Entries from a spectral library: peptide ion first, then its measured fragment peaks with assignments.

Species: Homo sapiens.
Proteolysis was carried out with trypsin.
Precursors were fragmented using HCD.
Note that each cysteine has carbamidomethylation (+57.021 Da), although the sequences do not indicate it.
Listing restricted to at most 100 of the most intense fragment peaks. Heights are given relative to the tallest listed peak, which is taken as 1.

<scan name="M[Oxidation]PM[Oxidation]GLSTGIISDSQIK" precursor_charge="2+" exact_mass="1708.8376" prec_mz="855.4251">
<m_z>156.076 159.076 159.092 166.061 175.119 181.096 185.164 195.076 212.102 213.085 217.101 218.150 227.103 228.180 230.113 237.131 240.098 242.077 244.164 245.095 249.126 249.160 253.093 258.111 260.198 262.117 266.160 274.121 284.173 302.114 312.099 328.134 359.134 368.123 369.260 392.131 415.205 470.248 472.213 475.284 527.226 534.235 559.254 562.231 575.306 576.302 590.316 595.361 624.237 640.306 677.345 686.307 703.401 750.381 782.411 790.424 791.423 792.416 809.456 814.424 815.412 818.419 823.420 838.403 882.417 889.446 890.465 926.416 931.417 942.446 960.533 961.504 976.437 986.445 992.489 996.471 1004.414 1007.447 1028.429 1052.528 1054.500 1059.512 1061.582 1148.609 1151.562 1152.588 1238.617 1277.582 1318.709 1408.714</m_z>
<h>0.15 0.07 0.09 0.13 0.09 0.10 0.15 0.16 0.11 0.07 0.10 0.11 0.09 1.00 0.19 0.09 0.07 0.16 0.10 0.17 0.08 0.07 0.07 0.12 0.24 0.07 0.11 0.18 0.24 0.22 0.08 0.15 0.56 0.07 0.16 0.10 0.09 0.10 0.07 0.24 0.09 0.08 0.13 0.07 0.42 0.16 0.08 0.12 0.07 0.07 0.38 0.07 0.14 0.08 0.16 0.22 0.29 0.08 0.37 0.10 0.08 0.11 0.24 0.11 0.09 0.22 0.15 0.08 0.07 0.18 0.30 0.13 0.09 0.12 0.08 0.08 0.08 0.10 0.10 0.43 0.10 0.09 0.24 0.45 0.15 0.14 0.38 0.09 0.24 0.11</h>
<label>"" "" "" "" "" "b2-CH4SO" "" "" "" "" "a2" "" "" "" "" "" "" "" "" "b2" "" "" "" "" "y2" "" "" "" "" "" "" "b3-CH4SO" "" "" "" "b3" "" "" "" "y4" "" "" "" "b5" "" "" "y5" "" "" "" "y6" "" "" "" "" "y7" "" "" "" "" "" "" "p-CH4SO^2" "" "" "" "" "" "" "" "y9" "" "" "" "" "" "" "" "" "" "" "" "y10" "y11" "" "" "" "" "y13" ""</label>
</scan>
Probability correct: 99%

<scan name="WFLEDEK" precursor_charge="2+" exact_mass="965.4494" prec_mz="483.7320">
<m_z>101.071 102.055 102.091 110.071 115.086 120.081 128.107 129.102 130.065 130.086 132.081 136.076 147.113 159.077 159.091 160.076 170.060 173.128 175.119 176.461 187.087 199.107 199.181 201.125 215.140 228.164 228.196 229.116 233.165 234.126 238.119 240.134 243.133 244.114 245.077 246.180 251.104 258.147 259.142 261.136 266.112 272.175 276.155 279.656 288.206 289.133 303.106 306.159 310.176 317.129 325.518 334.154 348.123 356.109 358.161 373.173 389.248 391.182 402.221 408.144 455.337 460.291 487.205 502.215 505.228 520.225 534.189 538.723 551.217 575.328 587.376 633.306 646.367 647.361 662.245 674.289 717.407 733.296 739.425 780.377 817.408 988.412</m_z>
<h>0.05 0.11 0.18 0.10 0.07 0.28 0.06 0.34 0.26 0.23 0.25 0.13 0.32 0.03 1.00 0.03 0.73 0.04 0.17 0.04 0.09 0.04 0.10 0.04 0.08 0.39 0.06 0.05 0.06 0.15 0.10 0.06 0.07 0.04 0.04 0.05 0.08 0.32 0.09 0.06 0.07 0.03 0.39 0.05 0.04 0.37 0.03 0.22 0.04 0.12 0.03 0.09 0.05 0.04 0.12 0.04 0.18 0.23 0.04 0.05 0.05 0.11 0.04 0.12 0.06 0.17 0.07 0.04 0.05 0.17 0.07 0.40 0.19 0.06 0.05 0.04 0.09 0.04 0.09 0.46 0.03 0.04</h>
<label>"" "immonium E" "" "" "" "immonium F" "" "y1-H2O" "" "y1-NH3" "" "" "y1" "" "immonium W" "" "" "" "" "" "" "" "" "" "" "" "" "" "" "" "" "" "" "" "" "" "" "y2-H2O" "" "" "" "" "y2" "" "" "" "" "a2" "" "" "" "b2" "" "" "internal LED" "y3-H2O" "" "y3" "" "" "" "" "internal LEDE" "y4-H2O" "internal FLED" "y4" "" "" "" "" "" "y5" "" "" "" "" "" "" "" "y6" "" ""</label>
</scan>
Probability correct: 99%

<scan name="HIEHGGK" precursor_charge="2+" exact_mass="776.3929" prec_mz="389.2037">
<m_z>84.081 86.096 110.071 115.087 129.102 130.086 147.113 196.144 197.128 197.148 214.155 215.139 215.159 223.156 224.139 225.143 226.127 228.173 240.135 242.150 243.132 243.155 251.152 258.144 260.197 261.158 276.155 287.641 353.237 354.221 370.244 371.248 372.232 380.198 398.217 527.251 640.339</m_z>
<h>0.06 0.04 0.07 0.01 0.11 0.11 0.39 0.08 0.04 0.08 0.09 0.05 0.11 0.03 0.10 0.15 0.02 0.05 0.01 0.05 0.04 0.05 0.01 0.04 0.04 0.02 0.07 0.01 0.04 0.01 0.02 0.87 1.00 0.02 0.01 0.02 0.02</h>
<label>"immonium K-NH3" "immonium L/I" "immonium H" "" "y1-H2O" "y1-NH3" "y1" "" "" "" "" "" "" "a2" "" "" "" "" "" "" "" "" "b2" "" "" "y3" "" "b5^2" "" "" "" "" "" "b3" "y4" "y5" "y6"</label>
</scan>
Probability correct: 99%

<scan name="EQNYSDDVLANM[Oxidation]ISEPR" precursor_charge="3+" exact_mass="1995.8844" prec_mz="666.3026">
<m_z>101.071 102.055 110.071 115.087 120.081 129.066 129.102 130.086 136.076 147.113 157.133 173.091 175.119 185.129 187.108 207.112 212.102 235.118 238.118 240.098 243.108 244.164 246.154 246.182 250.118 255.146 258.109 262.085 272.139 272.172 294.180 301.159 310.174 312.129 318.093 354.141 372.153 399.160 401.211 416.189 433.214 434.201 459.233 472.177 488.248 489.209 513.210 514.190 516.757 517.201 531.216 531.296 551.148 551.257 565.799 576.355 595.198 601.331 609.319 615.290 624.883 639.892 640.379 648.287 649.252 685.326 740.332 748.366 784.367 798.408 822.383 823.400 839.311 852.286 862.410 869.438 914.588 916.386 923.383 933.455 934.438 951.377 982.528 1032.516 1046.531</m_z>
<h>0.02 0.04 0.07 0.02 0.12 0.02 0.06 0.04 0.07 0.06 0.02 0.01 0.02 0.02 0.02 0.01 0.02 0.01 0.02 0.03 0.01 0.02 0.01 0.01 0.02 0.01 0.02 0.01 0.01 0.10 0.01 0.01 0.02 0.02 0.02 0.06 0.01 0.02 0.03 0.12 0.04 0.02 0.08 0.01 0.09 0.01 0.01 0.05 0.01 0.03 1.00 0.02 0.01 0.24 0.02 0.06 0.01 0.06 0.01 0.01 0.14 0.07 0.01 0.04 0.04 0.03 0.01 0.02 0.01 0.03 0.02 0.01 0.01 0.02 0.04 0.05 0.02 0.01 0.01 0.05 0.02 0.03 0.02 0.02 0.01</h>
<label>"immonium Q" "a1" "" "" "" "" "" "" "immonium Y" "" "" "" "y1" "" "" "" "" "" "" "b2-H2O" "" "" "" "" "" "y2-NH3" "b2" "" "" "y2" "" "" "" "" "internal SDD" "b3-H2O" "b3" "" "y3" "" "" "" "" "" "y4" "" "" "" "" "b4-H2O" "" "" "" "" "" "" "" "y5" "" "" "" "" "" "" "" "" "" "y6" "" "y7-CH4SO" "" "" "" "" "y7" "" "" "" "" "y8" "y16^2" "b8" "y9-CH4SO" "" "y9"</label>
</scan>
Probability correct: 99%

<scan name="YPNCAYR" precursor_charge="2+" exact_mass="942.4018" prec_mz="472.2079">
<m_z>101.071 101.107 102.055 107.049 110.071 110.081 110.097 112.087 115.087 116.017 119.049 120.081 127.087 128.070 129.066 129.102 129.114 130.050 130.086 132.077 133.043 136.065 136.076 141.066 141.103 142.086 143.082 147.044 147.113 158.093 162.022 166.061 167.081 173.129 175.119 179.049 184.109 186.123 187.108 195.077 199.108 201.124 204.135 207.126 212.103 213.087 216.135 217.081 218.150 226.118 233.129 235.118 240.098 244.166 249.097 254.123 257.117 261.123 266.162 267.109 275.081 279.620 282.094 284.172 292.140 304.125 321.157 327.111 338.181 342.146 346.118 358.141 372.134 382.165 389.661 390.677 396.124 400.230 409.219 463.699 464.209 495.173 496.193 552.228 569.250 592.278 626.293 643.317 649.234 666.269 683.293 693.277 694.265 699.373 740.328 763.323 780.345 780.529 797.342 815.363</m_z>
<h>0.06 0.02 0.07 0.10 0.40 0.02 0.02 0.04 0.07 0.03 0.04 0.11 0.03 0.07 0.03 0.39 0.02 0.02 0.23 0.02 0.03 0.02 1.00 0.03 0.02 0.02 0.02 0.07 0.24 0.03 0.03 0.03 0.06 0.02 0.19 0.03 0.05 0.02 0.18 0.05 0.03 0.03 0.02 0.03 0.19 0.04 0.03 0.03 0.05 0.03 0.11 0.08 0.03 0.03 0.02 0.02 0.02 0.04 0.02 0.05 0.03 0.02 0.02 0.03 0.02 0.02 0.02 0.02 0.11 0.02 0.02 0.03 0.04 0.22 0.02 0.90 0.02 0.02 0.16 0.04 0.03 0.04 0.04 0.02 0.35 0.02 0.02 0.05 0.02 0.14 0.93 0.02 0.07 0.02 0.02 0.05 0.56 0.02 0.02 0.03</h>
<label>"" "" "" "" "" "" "" "immonium R-NH3" "" "" "" "" "" "" "" "" "immonium R" "" "" "" "immonium C(cam)" "" "immonium Y" "" "" "" "" "" "" "y1-NH3" "" "" "" "" "y1" "" "internal PN-CO" "" "" "" "" "" "" "" "internal PN" "" "" "" "" "" "a2" "" "" "" "" "" "" "b2" "" "" "internal NC" "" "" "" "" "" "y2-NH3" "" "y2" "y5^2" "internal NCA" "b3-NH3" "internal PNC" "y6-NH3^2" "" "y6^2" "" "" "y3" "p-NH3^2" "" "" "" "y4-NH3" "y4" "" "" "" "" "y5-NH3" "y5" "" "" "" "" "y6-NH3" "y6" "" "" ""</label>
</scan>
Probability correct: 99%

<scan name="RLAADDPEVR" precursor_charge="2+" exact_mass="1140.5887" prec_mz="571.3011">
<m_z>101.071 102.000 102.055 105.066 110.071 112.087 113.671 115.086 120.081 129.066 129.102 130.050 130.087 135.872 136.076 137.648 142.097 143.082 147.076 147.113 157.108 158.092 159.076 167.080 173.129 175.119 178.086 201.124 211.143 212.103 216.099 216.136 223.079 223.108 225.171 226.156 235.120 239.114 240.135 244.096 244.165 248.070 251.103 257.160 258.144 274.187 274.225 276.156 285.200 289.095 300.191 311.171 338.181 339.189 354.209 355.194 371.212 376.128 440.233 452.701 457.750 472.263 482.273 483.256 497.190 500.188 500.283 510.273 513.284 527.294 553.313 562.303 562.787 599.285 615.310 620.323 625.296 642.320 687.830 731.336 749.366 784.319 801.367 812.327 827.439 840.426 851.403 868.416 872.390 886.427 939.490 940.516 967.496 985.493 987.470 988.486 1086.560</m_z>
<h>0.11 0.02 0.08 0.05 0.12 0.03 0.01 0.05 0.04 0.02 0.15 0.04 0.10 0.01 0.18 0.01 0.02 0.02 0.03 0.16 0.04 0.04 0.02 0.02 0.07 0.19 0.05 0.03 0.02 0.02 0.02 0.01 0.02 0.46 0.03 0.02 0.02 0.02 0.02 0.02 0.17 0.03 0.05 0.03 0.06 0.38 0.02 0.05 0.02 0.03 0.02 0.02 0.02 0.02 0.02 0.02 0.02 0.03 0.02 0.04 0.03 0.02 0.02 0.03 0.02 0.03 1.00 0.02 0.02 0.14 0.03 0.02 0.11 0.03 0.06 0.03 0.13 0.95 0.03 0.08 0.04 0.02 0.03 0.02 0.02 0.05 0.02 0.21 0.02 0.04 0.02 0.04 0.04 0.04 0.06 0.03 0.02</h>
<label>"" "" "immonium E" "" "" "immonium R-NH3" "" "internal AA-CO" "" "" "" "" "" "" "" "" "" "internal AA" "" "" "y1-H2O" "y1-NH3" "" "" "" "y1" "" "" "" "" "" "" "" "" "" "" "" "" "" "" "" "" "" "y2-NH3" "" "y2" "" "" "" "" "" "" "" "" "" "" "" "" "" "" "" "" "y4-H2O" "y4-NH3" "" "" "y4" "" "" "b5" "" "" "p-NH3^2" "" "y5" "" "b6-NH3" "b6" "" "" "" "" "y7" "" "" "a8" "" "b8" "" "" "" "" "" "y9" "" "" ""</label>
</scan>
Probability correct: 99%